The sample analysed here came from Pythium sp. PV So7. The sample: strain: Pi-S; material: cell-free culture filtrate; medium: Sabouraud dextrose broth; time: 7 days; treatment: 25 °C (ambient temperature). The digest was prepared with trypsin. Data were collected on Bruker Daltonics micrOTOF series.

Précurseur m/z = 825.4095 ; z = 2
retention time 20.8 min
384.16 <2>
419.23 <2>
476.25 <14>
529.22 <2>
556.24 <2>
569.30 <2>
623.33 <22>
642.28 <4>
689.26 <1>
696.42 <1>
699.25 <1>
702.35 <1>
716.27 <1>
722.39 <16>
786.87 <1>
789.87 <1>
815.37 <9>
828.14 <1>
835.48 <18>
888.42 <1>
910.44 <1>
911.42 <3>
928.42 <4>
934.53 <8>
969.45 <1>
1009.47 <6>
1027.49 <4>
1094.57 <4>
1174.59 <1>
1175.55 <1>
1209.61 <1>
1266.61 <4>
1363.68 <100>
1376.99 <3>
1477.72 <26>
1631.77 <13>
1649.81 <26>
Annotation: 1266.61: y11 | 1363.68: y12 +P | 1477.72: y13 +N | 689.26: b7 | 1649.81: precursor
Best hit: ATNPSDCVLVFNDVR - 0.55
Precursor neutral mass: 1648.804 Da